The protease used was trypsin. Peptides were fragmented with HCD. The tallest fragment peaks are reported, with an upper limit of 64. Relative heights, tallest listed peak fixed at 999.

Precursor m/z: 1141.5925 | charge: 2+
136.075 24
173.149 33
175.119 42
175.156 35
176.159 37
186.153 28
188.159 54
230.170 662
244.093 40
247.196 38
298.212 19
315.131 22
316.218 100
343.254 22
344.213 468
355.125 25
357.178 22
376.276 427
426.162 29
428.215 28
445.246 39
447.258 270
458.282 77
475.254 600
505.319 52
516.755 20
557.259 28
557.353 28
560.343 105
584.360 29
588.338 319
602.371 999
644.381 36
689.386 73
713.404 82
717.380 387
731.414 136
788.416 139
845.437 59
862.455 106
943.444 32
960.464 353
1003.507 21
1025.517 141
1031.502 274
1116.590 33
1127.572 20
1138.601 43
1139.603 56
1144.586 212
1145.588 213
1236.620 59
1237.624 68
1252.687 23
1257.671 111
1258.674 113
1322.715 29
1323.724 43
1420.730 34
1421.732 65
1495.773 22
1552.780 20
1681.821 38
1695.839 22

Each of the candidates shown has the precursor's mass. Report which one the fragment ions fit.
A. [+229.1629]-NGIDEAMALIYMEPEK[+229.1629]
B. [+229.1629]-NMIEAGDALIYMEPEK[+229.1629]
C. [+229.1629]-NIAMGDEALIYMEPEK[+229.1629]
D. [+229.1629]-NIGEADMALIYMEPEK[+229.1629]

The answer is B, [+229.1629]-NMIEAGDALIYMEPEK[+229.1629]. b and y ions with a match: 14 for A, 19 for B, 14 for C and 14 for D.

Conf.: firm, 99%
Assignments: 136.075 immonium Y, 230.170 cleaved tag, 244.093 AGD internal, 298.212 ALI internal, 315.131 AGDA internal, 316.218 a(1), 344.213 b(1), 357.178 GDAL internal, 376.276 y(1), 447.258 a(2), 475.254 b(2), 505.319 y(2), 560.343 a(3), 584.360 y(3)-H2O, 588.338 b(3), 602.371 y(3), 689.386 a(4), 713.404 y(4)-H2O, 717.380 b(4), 731.414 y(4), 788.416 b(5), 845.437 b(6), 862.455 y(5), 943.444 b(7)-NH3, 960.464 b(7), 1003.507 a(8), 1025.517 y(6), 1031.502 b(8), 1116.590 a(9), 1138.601 y(7), 1139.603 y(7) M+1, 1144.586 b(9), 1145.588 b(9) M+1, 1257.671 b(10), 1258.674 b(10) M+1, 1322.715 y(9), 1323.724 y(9) M+1, 1420.730 b(11)